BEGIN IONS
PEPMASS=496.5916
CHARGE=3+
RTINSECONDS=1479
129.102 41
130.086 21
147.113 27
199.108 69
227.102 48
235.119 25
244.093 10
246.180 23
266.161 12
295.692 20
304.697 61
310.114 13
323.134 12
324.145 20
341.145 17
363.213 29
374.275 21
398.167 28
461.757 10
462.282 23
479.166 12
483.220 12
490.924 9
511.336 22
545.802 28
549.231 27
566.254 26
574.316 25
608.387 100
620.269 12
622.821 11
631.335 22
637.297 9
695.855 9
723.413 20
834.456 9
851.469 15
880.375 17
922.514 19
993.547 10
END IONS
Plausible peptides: {"PENGPAAQDPHKVK": "99%"}
PTMs: none | Chemical formula: C64H102N20O21 | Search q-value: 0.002 | Protein: 2-oxoglutarate dehydrogenase complex component E1 (Ogdh, Q60597) | Position in protein: 886-899 | Measured neutral mass: 1486.753 Da | Specificity: one end was not made by the enzyme | Residues the ladder does not order: none
Fragment matches:
| m/z | ion |
|---|---|
| 147.113 | y_1 |
| 246.180 | y_2 |
| 374.275 | y_3 |
| 511.336 | y_4 |
| 608.387 | y_5 |
| 304.697 | y_5²⁺ |
| 723.413 | y_6 |
| 851.469 | y_7 |
| 922.514 | y_8 |
| 461.757 | y_8²⁺ |
| 993.547 | y_9 |
| 545.802 | y_10²⁺ |
| 574.316 | y_11²⁺ |
| 631.335 | y_12²⁺ |
| 695.855 | y_13²⁺ |
| 227.102 | b_2 |
| 341.145 | b_3 |
| 398.167 | b_4 |
| 566.254 | b_6 |
| 637.297 | b_7 |
| 880.375 | b_9 |
| 129.102 | y_1-H2O |
| 130.086 | y_1-NH3 |
| 622.821 | y_12-NH3²⁺ |
| 323.134 | b_3-H2O |
| 549.231 | b_6-NH3 |
| 620.269 | b_7-NH3 |
| 199.108 | a_2 |
| 235.119 | internal PH |
| 244.093 | internal EN |
| 266.161 | internal HK |
| 363.213 | internal PHK |
| 462.282 | internal PHKV |
| 483.220 | internal PAAQD |

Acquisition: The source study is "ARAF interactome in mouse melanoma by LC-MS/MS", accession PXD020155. This one is from Mus musculus. The sample: strain: NRAS-mutated mouse melanoma cells; material: cultured melanoma cells; medium: HAM F-12 with 10% fetal bovine serum; extract: anti-ARAF immunoprecipitation, on-bead tryptic digest. Proteins were digested with trypsin. Fragmentation was carried out by HCD, with Q Exactive HF-X as the instrument.